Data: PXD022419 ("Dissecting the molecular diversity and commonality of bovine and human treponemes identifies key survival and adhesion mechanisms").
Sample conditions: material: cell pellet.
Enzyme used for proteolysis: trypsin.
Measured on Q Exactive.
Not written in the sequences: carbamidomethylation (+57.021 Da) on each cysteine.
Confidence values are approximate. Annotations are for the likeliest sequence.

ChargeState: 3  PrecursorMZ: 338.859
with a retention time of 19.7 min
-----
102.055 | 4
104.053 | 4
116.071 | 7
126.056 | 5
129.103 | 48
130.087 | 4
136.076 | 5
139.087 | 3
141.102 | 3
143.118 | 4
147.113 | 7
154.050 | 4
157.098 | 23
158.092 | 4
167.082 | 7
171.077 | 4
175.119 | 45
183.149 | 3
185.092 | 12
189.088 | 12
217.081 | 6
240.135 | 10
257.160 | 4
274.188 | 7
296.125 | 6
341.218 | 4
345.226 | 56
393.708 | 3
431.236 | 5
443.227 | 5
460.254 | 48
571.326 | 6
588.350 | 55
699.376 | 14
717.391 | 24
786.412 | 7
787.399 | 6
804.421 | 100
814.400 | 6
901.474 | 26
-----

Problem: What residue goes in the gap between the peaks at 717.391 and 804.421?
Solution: A difference of 87.030 is observed; it matches serine (S), residue mass 87.032.

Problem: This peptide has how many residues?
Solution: A total of 9 residues.

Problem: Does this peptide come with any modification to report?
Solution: No, nothing to report.

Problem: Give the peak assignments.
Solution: y1 +R 175.119; y2 +V 274.188; y3 +A 345.226; y4 +D 460.254; y5 +K 588.350; y6 +E 717.391; y7 +S 804.421; y8 +P 901.474; y1-NH3 158.092; y2-NH3 257.160; y4-NH3 443.227; y5-NH3 571.326; y6-H2O 699.376; y7-H2O 786.412; y7-NH3 787.399; y7-H2O(2+) 393.708; a2 183.149; int PS-CO 157.098; int PS-H2O 167.082; int PS 185.092; int SE-CO 189.088; int SE 217.081; E immonium 102.055

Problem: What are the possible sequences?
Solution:
1. IPSEKDAVR	almost certain, 99%